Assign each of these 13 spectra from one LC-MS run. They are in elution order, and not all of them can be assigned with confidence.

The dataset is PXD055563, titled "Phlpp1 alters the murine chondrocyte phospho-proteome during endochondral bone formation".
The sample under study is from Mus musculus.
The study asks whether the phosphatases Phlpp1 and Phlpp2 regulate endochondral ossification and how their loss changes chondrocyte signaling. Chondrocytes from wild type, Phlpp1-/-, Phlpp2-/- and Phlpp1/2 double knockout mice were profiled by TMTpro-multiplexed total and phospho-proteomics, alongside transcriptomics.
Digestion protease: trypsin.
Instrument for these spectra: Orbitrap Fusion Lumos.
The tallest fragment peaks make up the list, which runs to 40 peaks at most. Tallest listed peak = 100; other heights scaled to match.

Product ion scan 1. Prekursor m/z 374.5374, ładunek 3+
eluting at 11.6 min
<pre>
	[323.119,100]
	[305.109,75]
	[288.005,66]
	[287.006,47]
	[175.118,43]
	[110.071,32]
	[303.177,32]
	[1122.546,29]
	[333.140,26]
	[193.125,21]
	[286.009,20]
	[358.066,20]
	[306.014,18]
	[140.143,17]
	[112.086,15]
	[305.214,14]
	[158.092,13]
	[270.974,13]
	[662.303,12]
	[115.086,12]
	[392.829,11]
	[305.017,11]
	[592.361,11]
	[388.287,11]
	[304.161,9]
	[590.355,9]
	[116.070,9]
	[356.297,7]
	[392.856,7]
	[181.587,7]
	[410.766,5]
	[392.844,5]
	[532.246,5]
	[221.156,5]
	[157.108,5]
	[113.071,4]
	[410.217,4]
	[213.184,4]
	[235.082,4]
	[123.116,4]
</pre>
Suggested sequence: (tmtpro)-REGGDQR
Conf.: 90%
Peak assignments:
* 175.118 = y1
* 303.177 = y2
* 112.086 = immonium R-17
* 305.214 = intact tag
* 158.092 = y1-17
* 590.355 = b2
* 532.246 = y5
* 157.108 = y1-18
* 410.217 = b5^2

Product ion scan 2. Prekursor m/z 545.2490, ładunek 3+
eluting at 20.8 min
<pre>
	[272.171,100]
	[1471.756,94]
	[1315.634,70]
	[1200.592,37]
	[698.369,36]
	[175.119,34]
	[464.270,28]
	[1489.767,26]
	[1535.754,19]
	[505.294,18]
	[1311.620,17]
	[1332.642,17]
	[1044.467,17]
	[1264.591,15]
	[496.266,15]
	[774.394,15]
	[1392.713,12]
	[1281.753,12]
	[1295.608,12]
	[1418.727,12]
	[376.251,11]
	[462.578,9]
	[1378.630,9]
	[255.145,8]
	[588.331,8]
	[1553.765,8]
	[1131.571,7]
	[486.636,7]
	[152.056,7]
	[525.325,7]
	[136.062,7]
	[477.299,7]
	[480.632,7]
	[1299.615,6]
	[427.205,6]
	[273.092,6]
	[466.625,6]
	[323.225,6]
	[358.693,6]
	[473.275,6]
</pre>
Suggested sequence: (tmtpro)-AEM(ox)ADSNRS(ph)PR
Conf.: 95%
Peak assignments:
* 272.171 = y2
* 698.369 = y6-98
* 175.119 = y1
* 505.294 = b2
* 1264.591 = b9-98
* 774.394 = b5-64
* 376.251 = b1
* 255.145 = y2-17
* 588.331 = b3-64
* 1131.571 = b8-64
* 477.299 = a2

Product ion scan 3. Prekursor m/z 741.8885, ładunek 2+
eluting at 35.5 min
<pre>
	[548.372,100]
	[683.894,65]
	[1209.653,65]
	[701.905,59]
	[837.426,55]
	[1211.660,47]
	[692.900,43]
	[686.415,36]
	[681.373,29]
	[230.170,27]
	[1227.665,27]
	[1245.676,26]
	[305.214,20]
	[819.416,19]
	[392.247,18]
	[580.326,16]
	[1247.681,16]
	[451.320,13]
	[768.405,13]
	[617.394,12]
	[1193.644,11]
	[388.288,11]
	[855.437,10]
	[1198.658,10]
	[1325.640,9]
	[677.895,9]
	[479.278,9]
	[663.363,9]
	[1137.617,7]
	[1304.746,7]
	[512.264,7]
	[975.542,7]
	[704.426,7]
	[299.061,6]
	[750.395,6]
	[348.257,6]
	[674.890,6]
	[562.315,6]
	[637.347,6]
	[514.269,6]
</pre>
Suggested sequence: (tmtpro)-SSTTSS(ph)PK(tmtpro)
Conf.: 99%
Peak assignments:
* 548.372 = y2
* 837.426 = b6-98
* 692.900 = parent-98^2
* 681.373 = b4
* 305.214 = intact tag
* 392.247 = b1
* 580.326 = b3
* 451.320 = y1
* 768.405 = b5
* 617.394 = y3-98
* 479.278 = b2
* 663.363 = b4-18
* 704.426 = y4-98
* 750.395 = b5-18
* 562.315 = b3-18

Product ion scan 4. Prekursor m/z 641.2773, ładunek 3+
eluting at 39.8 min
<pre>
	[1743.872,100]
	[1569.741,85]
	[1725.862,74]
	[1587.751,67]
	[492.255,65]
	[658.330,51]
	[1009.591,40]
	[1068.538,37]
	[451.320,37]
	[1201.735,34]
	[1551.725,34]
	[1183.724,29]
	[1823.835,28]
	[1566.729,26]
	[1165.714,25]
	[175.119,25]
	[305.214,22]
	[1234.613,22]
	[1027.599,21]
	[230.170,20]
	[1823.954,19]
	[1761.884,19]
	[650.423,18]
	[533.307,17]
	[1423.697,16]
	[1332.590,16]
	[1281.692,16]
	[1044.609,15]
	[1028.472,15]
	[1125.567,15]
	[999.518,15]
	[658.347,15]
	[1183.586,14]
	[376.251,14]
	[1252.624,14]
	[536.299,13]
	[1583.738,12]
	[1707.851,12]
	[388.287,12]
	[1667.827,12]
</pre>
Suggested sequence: (tmtpro)-SGSYSGRS(ph)PS(ph)PYGR
Conf.: 90%
Peak assignments:
* 492.255 = y4
* 658.330 = y6-98
* 1068.538 = b8-98
* 175.119 = y1
* 305.214 = intact tag
* 1332.590 = b10-98
* 999.518 = b7
* 536.299 = b3

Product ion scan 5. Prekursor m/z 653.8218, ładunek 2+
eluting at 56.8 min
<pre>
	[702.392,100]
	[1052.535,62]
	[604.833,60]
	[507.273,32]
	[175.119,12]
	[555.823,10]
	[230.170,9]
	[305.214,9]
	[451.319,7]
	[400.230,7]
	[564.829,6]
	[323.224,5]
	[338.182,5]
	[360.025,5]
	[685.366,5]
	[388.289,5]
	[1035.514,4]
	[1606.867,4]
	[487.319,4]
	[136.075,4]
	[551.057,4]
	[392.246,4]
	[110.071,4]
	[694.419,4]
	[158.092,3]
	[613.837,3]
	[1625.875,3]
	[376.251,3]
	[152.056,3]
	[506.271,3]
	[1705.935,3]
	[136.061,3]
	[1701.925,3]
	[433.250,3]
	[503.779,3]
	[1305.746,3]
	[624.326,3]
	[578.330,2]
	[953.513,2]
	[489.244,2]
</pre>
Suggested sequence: (tmtpro)-SDPVVS(ph)YR
Conf.: 99%
Peak assignments:
* 702.392 = y6-98
* 604.833 = parent-98^2
* 507.273 = b2
* 175.119 = y1
* 305.214 = intact tag
* 338.182 = y2
* 136.075 = immonium Y
* 392.246 = b1
* 158.092 = y1-17
* 506.271 = y4-98

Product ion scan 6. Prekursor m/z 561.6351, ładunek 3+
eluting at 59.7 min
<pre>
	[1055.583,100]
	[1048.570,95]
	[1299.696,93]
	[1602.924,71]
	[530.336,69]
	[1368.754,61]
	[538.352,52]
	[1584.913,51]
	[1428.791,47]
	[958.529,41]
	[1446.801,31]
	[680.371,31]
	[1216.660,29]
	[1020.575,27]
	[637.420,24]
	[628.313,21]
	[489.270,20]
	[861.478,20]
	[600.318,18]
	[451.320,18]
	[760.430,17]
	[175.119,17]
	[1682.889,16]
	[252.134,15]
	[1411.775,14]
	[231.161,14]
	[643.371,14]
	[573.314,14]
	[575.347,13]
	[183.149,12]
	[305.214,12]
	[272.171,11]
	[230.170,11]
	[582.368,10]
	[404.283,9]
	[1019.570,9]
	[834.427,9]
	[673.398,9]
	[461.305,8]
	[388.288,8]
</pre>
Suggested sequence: (tmtpro)-RS(ph)PPTSGLQSLR
Conf.: 99%
Peak assignments:
* 1055.583 = y10
* 530.336 = b2-98
* 958.529 = y9
* 628.313 = b2
* 861.478 = y8
* 600.318 = a2
* 760.430 = y7
* 175.119 = y1
* 1682.889 = parent
* 231.161 = b1^2
* 305.214 = intact tag
* 673.398 = y6

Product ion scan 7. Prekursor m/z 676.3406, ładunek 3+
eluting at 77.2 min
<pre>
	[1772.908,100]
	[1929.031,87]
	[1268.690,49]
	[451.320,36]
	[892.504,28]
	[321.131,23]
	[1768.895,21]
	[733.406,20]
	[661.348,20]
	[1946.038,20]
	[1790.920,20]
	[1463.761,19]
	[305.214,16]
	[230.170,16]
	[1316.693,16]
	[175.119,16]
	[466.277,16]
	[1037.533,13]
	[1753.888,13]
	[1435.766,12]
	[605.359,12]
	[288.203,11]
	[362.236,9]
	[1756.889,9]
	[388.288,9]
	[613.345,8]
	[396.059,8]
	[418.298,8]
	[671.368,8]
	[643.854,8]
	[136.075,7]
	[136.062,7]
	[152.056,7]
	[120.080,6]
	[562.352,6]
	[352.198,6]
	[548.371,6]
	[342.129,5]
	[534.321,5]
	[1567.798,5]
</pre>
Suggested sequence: (tmtpro)-GPSDYGRPLS(ph)FPPPR
Conf.: 90%
Peak assignments:
* 1268.690 = y11-98
* 892.504 = y8-98
* 661.348 = b4
* 1463.761 = b11-98
* 305.214 = intact tag
* 1316.693 = b10-98
* 175.119 = y1
* 466.277 = y4
* 1037.533 = b7
* 362.236 = b1
* 613.345 = y5
* 136.075 = immonium Y
* 120.080 = immonium F
* 352.198 = y3-17
* 1567.798 = y14-98

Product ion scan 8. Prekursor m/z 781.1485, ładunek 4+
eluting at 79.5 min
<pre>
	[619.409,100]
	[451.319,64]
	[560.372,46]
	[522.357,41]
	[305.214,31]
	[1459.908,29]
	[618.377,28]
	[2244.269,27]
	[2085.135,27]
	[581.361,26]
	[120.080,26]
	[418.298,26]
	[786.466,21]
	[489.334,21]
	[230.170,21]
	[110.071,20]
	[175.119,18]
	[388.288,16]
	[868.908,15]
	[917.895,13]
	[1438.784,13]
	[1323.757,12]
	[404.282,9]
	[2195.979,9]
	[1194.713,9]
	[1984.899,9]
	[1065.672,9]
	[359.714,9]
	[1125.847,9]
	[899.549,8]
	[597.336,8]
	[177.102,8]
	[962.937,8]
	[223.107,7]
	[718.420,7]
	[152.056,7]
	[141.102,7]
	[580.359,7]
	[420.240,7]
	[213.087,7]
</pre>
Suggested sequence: (tmtpro)-IAAPELQK(tmtpro)GDS(ph)DSEEDEPAK(tmtpro)
Conf.: 45%
Other candidates: (tmtpro)-IAAPELQK(tmtpro)GDSDS(ph)EEDEPAK(tmtpro), probability 40%
Same sequence; the site is what is uncertain.
Peak assignments, taking the likeliest candidate:
* 619.409 = y3
* 451.319 = y1
* 560.372 = b3
* 522.357 = y2
* 305.214 = intact tag
* 1459.908 = b8
* 418.298 = b1
* 786.466 = b5
* 489.334 = b2
* 899.549 = b6

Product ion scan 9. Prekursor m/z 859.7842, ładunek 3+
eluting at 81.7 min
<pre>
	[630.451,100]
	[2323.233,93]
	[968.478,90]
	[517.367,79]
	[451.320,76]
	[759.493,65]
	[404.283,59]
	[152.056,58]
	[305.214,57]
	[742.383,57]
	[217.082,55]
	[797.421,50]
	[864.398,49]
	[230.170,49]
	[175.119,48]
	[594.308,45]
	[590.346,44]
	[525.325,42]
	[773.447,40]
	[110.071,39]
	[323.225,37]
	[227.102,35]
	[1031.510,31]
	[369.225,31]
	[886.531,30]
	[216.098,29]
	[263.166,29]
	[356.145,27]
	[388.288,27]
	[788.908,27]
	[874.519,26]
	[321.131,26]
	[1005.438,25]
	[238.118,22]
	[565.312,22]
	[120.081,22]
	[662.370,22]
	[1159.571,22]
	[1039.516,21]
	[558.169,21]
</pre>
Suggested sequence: (tmtpro)-TAS(ph)LNLPPQSTVSSLGDRPPR
Conf.: 45%
Other candidates: (tmtpro)-T(ph)ASLNLPPQSTVSSLGDRPPR, probability 45%
Same sequence; the site is what is uncertain.
Peak assignments, taking the likeliest candidate:
* 305.214 = intact tag
* 797.421 = y15^2
* 175.119 = y1
* 525.325 = y4
* 773.447 = b5-98
* 369.225 = y3
* 886.531 = b6-98
* 263.166 = y4^2
* 788.908 = y15-17^2

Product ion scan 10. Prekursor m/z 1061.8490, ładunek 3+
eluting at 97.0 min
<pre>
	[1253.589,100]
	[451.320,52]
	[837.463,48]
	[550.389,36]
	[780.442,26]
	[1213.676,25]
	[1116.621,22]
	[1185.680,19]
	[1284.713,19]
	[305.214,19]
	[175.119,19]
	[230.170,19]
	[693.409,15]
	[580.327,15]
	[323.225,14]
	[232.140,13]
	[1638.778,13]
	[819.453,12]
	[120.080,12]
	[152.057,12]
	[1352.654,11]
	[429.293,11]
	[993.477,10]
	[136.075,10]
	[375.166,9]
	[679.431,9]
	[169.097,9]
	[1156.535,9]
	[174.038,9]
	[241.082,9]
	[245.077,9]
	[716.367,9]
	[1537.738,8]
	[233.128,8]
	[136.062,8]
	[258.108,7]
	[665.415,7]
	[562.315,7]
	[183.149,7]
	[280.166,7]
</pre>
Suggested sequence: (tmtpro)-TSSISGPLS(ph)PAYTGQVPYNYNQLEGR
Conf.: 99%
Peak assignments:
* 1253.589 = y10
* 837.463 = b6
* 780.442 = b5
* 1213.676 = b10-98
* 1116.621 = b9-98
* 1284.713 = b11-98
* 305.214 = intact tag
* 175.119 = y1
* 693.409 = b4
* 580.327 = b3
* 232.140 = y2
* 1638.778 = y14
* 819.453 = b6-18
* 1352.654 = y11
* 993.477 = y8
* 136.075 = immonium Y
* 375.166 = int PYN
* 169.097 = int PA
* 1156.535 = y9
* 716.367 = y6
* 1537.738 = y13
* 665.415 = a4
* 562.315 = b3-18

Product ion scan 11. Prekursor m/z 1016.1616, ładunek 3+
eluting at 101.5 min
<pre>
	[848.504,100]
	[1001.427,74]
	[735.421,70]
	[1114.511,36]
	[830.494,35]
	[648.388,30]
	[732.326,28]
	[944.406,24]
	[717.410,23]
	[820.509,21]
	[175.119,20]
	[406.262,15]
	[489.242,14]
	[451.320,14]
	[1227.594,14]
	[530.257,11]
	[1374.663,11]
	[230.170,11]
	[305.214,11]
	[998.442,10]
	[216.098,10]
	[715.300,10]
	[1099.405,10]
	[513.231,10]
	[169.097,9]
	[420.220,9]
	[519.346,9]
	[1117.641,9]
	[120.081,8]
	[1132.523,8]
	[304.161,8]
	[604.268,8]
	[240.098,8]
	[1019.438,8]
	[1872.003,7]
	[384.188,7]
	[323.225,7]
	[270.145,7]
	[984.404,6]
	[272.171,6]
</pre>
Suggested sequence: (tmtpro)-TLESLPATNSQQFILGPDQDS(ph)TGSR
Conf.: 90%
Peak assignments:
* 848.504 = b5
* 1001.427 = y10-98
* 735.421 = b4
* 1114.511 = y11-98
* 830.494 = b5-18
* 648.388 = b3
* 732.326 = y7-98
* 944.406 = y9-98
* 717.410 = b4-18
* 820.509 = a5
* 175.119 = y1
* 406.262 = b1
* 489.242 = y5-98
* 1227.594 = y12-98
* 1374.663 = y13-98
* 305.214 = intact tag
* 216.098 = int TN
* 1099.405 = y10
* 169.097 = int PA
* 420.220 = y4
* 519.346 = b2
* 1117.641 = b8
* 120.081 = immonium F
* 604.268 = y6-98
* 384.188 = int PATN
* 270.145 = int PAT

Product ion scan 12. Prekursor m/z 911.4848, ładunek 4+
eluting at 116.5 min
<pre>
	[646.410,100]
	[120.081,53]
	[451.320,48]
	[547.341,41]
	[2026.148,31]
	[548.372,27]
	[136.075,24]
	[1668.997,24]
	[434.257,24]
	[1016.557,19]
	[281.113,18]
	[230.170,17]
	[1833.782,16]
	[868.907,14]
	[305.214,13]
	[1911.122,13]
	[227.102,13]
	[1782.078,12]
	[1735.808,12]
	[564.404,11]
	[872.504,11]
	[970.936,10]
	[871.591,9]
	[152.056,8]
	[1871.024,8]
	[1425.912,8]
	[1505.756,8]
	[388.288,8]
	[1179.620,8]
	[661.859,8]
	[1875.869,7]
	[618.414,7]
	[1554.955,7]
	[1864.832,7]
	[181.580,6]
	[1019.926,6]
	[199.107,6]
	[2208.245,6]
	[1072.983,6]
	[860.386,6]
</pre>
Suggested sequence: (tmtpro)-EIVPESGYSAS(ph)IDEINEADLVRPLLPK(tmtpro)
Conf.: 65%
Other candidates: (tmtpro)-EIVPESGYS(ph)ASIDEINEADLVRPLLPK(tmtpro), probability 35%
Same sequence; the site is what is uncertain.
Peak assignments, taking the likeliest candidate:
* 646.410 = b3
* 451.320 = y1
* 547.341 = b2
* 2026.148 = y15
* 548.372 = y2
* 136.075 = immonium Y
* 1668.997 = y12
* 434.257 = b1
* 1016.557 = b7
* 305.214 = intact tag
* 1911.122 = y14
* 227.102 = int PE
* 1782.078 = y13
* 872.504 = b5
* 871.591 = y5
* 1425.912 = y10
* 1179.620 = b8
* 618.414 = a3
* 1554.955 = y11
* 199.107 = int PE-28
* 2208.245 = y17-98

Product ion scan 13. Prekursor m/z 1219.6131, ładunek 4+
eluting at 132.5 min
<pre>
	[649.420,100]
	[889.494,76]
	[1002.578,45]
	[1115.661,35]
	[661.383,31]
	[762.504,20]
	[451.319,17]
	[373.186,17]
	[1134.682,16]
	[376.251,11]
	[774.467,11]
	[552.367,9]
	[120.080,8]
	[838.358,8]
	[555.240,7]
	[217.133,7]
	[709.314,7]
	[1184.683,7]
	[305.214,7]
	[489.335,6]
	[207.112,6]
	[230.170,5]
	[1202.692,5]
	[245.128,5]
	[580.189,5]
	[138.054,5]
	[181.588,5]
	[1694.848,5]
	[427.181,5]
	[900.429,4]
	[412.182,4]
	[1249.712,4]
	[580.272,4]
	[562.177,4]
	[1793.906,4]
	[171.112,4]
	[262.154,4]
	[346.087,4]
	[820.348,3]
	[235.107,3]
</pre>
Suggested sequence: (tmtpro)-ALGDIDLISFDDDVLPTSGS(ph)PAEEPTGSETVLDPFQLPTK(tmtpro)
Conf.: 50%
Other candidates: (tmtpro)-ALGDIDLISFDDDVLPTS(ph)GSPAEEPTGSETVLDPFQLPTK(tmtpro), probability 10%; (tmtpro)-ALGDIDLISFDDDVLPTSGSPAEEPTGS(ph)ETVLDPFQLPTK(tmtpro), probability 10%; (tmtpro)-ALGDIDLISFDDDVLPTSGSPAEEPTGSET(ph)VLDPFQLPTK(tmtpro), probability 5%; something unlisted, probability 25%
Same sequence; the site is what is uncertain.
Peak assignments, taking the likeliest candidate:
* 649.420 = y3
* 889.494 = b6
* 1002.578 = b7
* 1115.661 = b8
* 661.383 = b4
* 762.504 = y4
* 451.319 = y1
* 373.186 = int PFQ
* 1134.682 = y7
* 376.251 = b1
* 774.467 = b5
* 552.367 = y2
* 120.080 = immonium F
* 217.133 = int PF-28
* 1184.683 = b9-18
* 305.214 = intact tag
* 489.335 = b2
* 207.112 = int SF-28
* 1202.692 = b9
* 245.128 = int PF
* 1694.848 = b13
* 427.181 = int PAEE
* 1249.712 = y8
* 1793.906 = b14
* 171.112 = int LG
* 346.087 = int DDD
* 235.107 = int SF